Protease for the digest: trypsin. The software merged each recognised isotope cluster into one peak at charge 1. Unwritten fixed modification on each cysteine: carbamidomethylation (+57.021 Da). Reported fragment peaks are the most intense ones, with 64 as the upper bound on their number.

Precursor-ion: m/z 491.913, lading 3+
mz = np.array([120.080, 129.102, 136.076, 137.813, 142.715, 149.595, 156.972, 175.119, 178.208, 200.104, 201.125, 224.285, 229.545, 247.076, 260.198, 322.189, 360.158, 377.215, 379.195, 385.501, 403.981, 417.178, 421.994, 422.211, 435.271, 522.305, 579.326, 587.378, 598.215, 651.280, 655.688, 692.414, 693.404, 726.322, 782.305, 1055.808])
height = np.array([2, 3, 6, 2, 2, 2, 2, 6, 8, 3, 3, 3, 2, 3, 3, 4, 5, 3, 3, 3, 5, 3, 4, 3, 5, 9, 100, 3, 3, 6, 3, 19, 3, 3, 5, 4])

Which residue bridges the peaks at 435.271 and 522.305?
The gap amounts to 87.034; the matching residue is serine (S) at residue mass 87.032.

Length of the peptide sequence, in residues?
Its length is 13 residues.

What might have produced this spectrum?
MDLAYGMLGSLFR, probability 99%

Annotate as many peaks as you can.
120.08 is immonium F, 136.08 is immonium Y, 175.12 is y1, 201.13 is int SL, 247.08 is b2, 322.19 is y2, 360.16 is b3, 435.27 is y3, 522.31 is y4, 579.33 is y5, 651.28 is b6, 692.41 is y6

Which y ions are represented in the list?
y1, y2, y3, y4, y5 and y6.